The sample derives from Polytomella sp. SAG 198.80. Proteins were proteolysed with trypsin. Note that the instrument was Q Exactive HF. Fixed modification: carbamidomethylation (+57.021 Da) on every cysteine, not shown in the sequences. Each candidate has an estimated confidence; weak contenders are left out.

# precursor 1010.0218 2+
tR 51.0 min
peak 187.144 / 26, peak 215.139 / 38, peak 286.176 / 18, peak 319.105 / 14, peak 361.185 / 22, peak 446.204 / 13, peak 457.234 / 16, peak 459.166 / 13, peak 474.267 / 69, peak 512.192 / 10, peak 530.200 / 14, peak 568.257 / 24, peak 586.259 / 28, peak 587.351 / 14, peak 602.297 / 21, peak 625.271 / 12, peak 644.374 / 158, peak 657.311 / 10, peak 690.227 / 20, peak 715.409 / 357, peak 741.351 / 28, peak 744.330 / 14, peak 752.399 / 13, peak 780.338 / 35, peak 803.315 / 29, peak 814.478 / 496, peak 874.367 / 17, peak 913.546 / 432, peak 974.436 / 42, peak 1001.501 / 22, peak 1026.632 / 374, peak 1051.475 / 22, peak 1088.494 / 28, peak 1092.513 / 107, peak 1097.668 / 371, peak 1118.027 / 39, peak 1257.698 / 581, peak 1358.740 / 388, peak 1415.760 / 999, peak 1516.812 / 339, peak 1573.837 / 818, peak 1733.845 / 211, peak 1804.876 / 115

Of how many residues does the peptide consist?
Its length is 20 residues.

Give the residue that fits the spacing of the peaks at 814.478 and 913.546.
The distance between the peaks is 99.068, which fits the residue mass of valine (V), 99.068.

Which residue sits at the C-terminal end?
R, arginine.

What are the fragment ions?
ion	m/z
y14	1415.76
y16	1573.84
y12	1257.70
y8	814.48
y9	913.55
y13	1358.74
y10	1026.63
y11	1097.67
y7	715.41
y15	1516.81
y6	644.37
y4	474.27
b2	215.14
b11-H2O	1088.49
b6-H2O	586.26
a2	187.14
p-NH3++	1001.50
y3	361.19
b3	286.18
y5	587.35
int CGT	319.11
b8-H2O	744.33
b4	446.20

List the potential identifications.
1. TLACGTGTCALVVAGILEGR: 99%

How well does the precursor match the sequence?
theoretical_mz=1010.0217; error=+0.1 ppm.